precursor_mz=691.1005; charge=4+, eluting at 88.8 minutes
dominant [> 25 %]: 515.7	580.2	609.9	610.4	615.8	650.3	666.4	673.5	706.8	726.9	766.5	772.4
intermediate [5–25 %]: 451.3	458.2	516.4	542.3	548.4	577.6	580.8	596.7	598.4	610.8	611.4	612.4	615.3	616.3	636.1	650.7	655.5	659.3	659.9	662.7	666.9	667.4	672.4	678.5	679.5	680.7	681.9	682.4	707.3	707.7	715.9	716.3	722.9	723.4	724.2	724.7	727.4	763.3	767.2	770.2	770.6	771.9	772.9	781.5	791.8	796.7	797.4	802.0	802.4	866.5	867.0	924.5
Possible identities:
  [+304.2071]-DHGDWDEASLLPPLPPREDAAR (0.90)
Modified residues: a TMTpro tag on the N-terminus
Formula: C115[13C]7H186N32[15N]2O39
Calculated monoisotopic mass: 2760.3792 Da
Precursor error: -2.3 ppm
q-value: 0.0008
From protein: Protein CREG1 (CREG1, H9EWY6)
Residues: 36-57
Organism: Macaca mulatta
Neutral mass: 2760.373 Da
Stretches of unproven order: D1-W5, P12-R22
Identified fragments:
  458.2 b5(2+)
  515.7 b6(2+)
  609.9 y11(2+)
  615.8 b8(2+)
  659.3 b9(2+)
  666.4 y12(2+)
  715.9 b10(2+)
  722.9 y13(2+)
  766.5 y14(2+)
  772.4 b11(2+)
  797.4 y7-NH3
  802.0 y15(2+)
  866.5 y16(2+)

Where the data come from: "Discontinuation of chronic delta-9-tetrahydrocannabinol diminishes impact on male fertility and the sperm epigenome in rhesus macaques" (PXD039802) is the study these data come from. The sample is from Macaca mulatta. Sample conditions: run type: fraction series; material: seminal fluid; mixed conditions: pre-THC, moderate THC, heavy THC and post-discontinuation samples plus pooled reference. Cleaved with trypsin. MS/MS acquired on Orbitrap Fusion. Fragment m/z values are accurate only to about 0.5.